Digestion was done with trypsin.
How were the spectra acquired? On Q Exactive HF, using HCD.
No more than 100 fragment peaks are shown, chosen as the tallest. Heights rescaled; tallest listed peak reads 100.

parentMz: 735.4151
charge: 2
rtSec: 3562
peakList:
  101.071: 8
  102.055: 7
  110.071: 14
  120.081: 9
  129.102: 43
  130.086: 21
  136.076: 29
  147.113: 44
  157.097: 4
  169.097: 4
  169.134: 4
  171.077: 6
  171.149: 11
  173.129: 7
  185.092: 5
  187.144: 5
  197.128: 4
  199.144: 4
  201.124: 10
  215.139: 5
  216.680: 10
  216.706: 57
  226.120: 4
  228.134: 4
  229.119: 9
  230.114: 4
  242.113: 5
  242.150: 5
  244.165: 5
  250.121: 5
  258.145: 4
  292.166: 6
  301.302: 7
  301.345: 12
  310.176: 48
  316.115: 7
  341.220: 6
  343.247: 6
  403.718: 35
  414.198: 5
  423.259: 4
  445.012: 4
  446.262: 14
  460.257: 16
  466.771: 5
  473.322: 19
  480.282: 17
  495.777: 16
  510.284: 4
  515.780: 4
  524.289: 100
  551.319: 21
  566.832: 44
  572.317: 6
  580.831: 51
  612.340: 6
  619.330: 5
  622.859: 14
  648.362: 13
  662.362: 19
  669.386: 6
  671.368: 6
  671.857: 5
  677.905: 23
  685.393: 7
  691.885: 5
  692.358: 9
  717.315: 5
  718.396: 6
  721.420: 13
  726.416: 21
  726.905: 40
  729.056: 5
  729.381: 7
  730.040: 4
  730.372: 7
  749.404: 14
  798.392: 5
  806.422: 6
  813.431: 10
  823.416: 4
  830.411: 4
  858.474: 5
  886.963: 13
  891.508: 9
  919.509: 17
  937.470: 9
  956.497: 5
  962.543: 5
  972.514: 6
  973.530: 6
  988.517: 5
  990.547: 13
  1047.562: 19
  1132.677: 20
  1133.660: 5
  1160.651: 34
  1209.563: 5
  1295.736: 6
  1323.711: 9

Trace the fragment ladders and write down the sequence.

Precursor record: m/z 735.4151 | charge 2+ | neutral mass 1468.816 Da.

y series, read from the C-terminus, starting from water plus a proton (19.018):
y1 147.113: +128.095 = K
y2 310.176: +163.063 = Y
y3 423.259: +113.083 = L/I
y4 480.282: +57.023 = G
y5 551.319: +71.037 = A
y7 721.420: +170.101 = a gap that could be A + V, or G + L/I
y8 858.474: +137.054 = H
y9 972.514: +114.040 = N
The gap from the last y ion to the whole peptide (MH+) is 497.31, which corresponds to a gap, left open

Reading from the N-terminal end, the b series starts at a proton (1.007):
b2 229.119: +228.112 = a gap that could be D + L/I, or E + V, or M + P
b? 612.340: +383.221 = a gap, left open
b? 749.404: +137.064 = H
b? 806.422: +57.018 = G
b? 919.509: +113.087 = L/I
b? 990.547: +71.038 = A
b? 1047.562: +57.015 = G
b? 1160.651: +113.089 = L/I
b? 1323.711: +163.060 = Y
Gap from the last b ion to MH+ - H2O: 128.10 = K

b 229.119 plus y 972.514 differs from the neutral mass plus two protons by 269.20 = a gap that could be L/I + R

Putting the steps together: {228.112}{269.20}NHGLAGLYK. This is not a full sequence. L is written for L/I.

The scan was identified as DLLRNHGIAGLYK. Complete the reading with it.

228.112 = DL (calculated 228.111)
269.20 = LR (calculated 269.185)
Calculated mass 1468.815 Da; observed 1468.816 Da.

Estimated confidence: 0.99
Peak assignments: 110.071 = Imm-H | 129.102 = y1-H2O | 130.086 = y1-NH3 | 136.076 = Imm-Y | 147.113 = y1 | 201.124 = a2 | 229.119 = b2 | 242.150 = int GIA | 292.166 = y2-H2O | 310.176 = y2 | 403.718 = b7(2+) | 423.259 = y3 | 460.257 = b8(2+) | 480.282 = y4 | 495.777 = b9(2+) | 515.780 = b10-NH3(2+) | 524.289 = b10(2+) | 551.319 = y5 | 572.317 = b11-NH3(2+) | 580.831 = b11(2+) | 612.340 = b5 | 662.362 = b12(2+) | 669.386 = y12-NH3(2+) | 677.905 = y12(2+) | 721.420 = y7 | 726.416 = p-H2O(2+) | 726.905 = p-NH3(2+) | 749.404 = b6 | 806.422 = b7 | 858.474 = y8 | 919.509 = b8 | 972.514 = y9 | 973.530 = b9-NH3 | 990.547 = b9 | 1047.562 = b10 | 1160.651 = b11 | 1323.711 = b12